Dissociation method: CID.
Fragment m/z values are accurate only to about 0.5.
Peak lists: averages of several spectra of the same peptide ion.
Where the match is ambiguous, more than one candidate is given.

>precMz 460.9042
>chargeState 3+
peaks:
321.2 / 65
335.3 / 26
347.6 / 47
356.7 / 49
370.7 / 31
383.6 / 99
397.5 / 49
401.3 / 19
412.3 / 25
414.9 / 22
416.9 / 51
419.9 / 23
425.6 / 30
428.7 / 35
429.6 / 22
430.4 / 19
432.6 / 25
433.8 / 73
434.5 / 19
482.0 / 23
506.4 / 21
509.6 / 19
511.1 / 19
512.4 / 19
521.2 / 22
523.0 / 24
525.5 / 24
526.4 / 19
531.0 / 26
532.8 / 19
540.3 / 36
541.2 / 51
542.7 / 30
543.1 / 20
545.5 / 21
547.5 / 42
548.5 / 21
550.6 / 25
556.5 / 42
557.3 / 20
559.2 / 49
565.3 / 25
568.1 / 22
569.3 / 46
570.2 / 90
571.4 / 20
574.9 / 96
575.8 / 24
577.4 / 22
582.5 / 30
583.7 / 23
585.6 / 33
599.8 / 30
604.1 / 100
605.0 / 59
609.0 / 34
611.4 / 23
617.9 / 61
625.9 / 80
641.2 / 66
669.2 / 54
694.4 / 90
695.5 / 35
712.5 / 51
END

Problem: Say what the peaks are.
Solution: y4 = 540.3, y5 +T = 641.2, y6(2+) +A = 356.7, b5 = 570.2, b6 +V = 669.2, b6(2+) = 335.3, b7(2+) +A = 370.7, b11(2+) = 617.9

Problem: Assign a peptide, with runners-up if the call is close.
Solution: {"DVHFAVATM[Oxidation]FVK": "high"}

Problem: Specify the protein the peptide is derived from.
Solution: Golgi to ER traffic protein 4 (get4, O74432), residues 120 to 131.

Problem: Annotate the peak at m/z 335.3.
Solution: The peak at m/z 335.3 belongs to b6(2+), i.e. the first 6 residues (DVHFAV), charge 2+.

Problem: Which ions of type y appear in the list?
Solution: y4, y5 and y6.

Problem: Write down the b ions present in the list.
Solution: b5, b6, b7 and b11.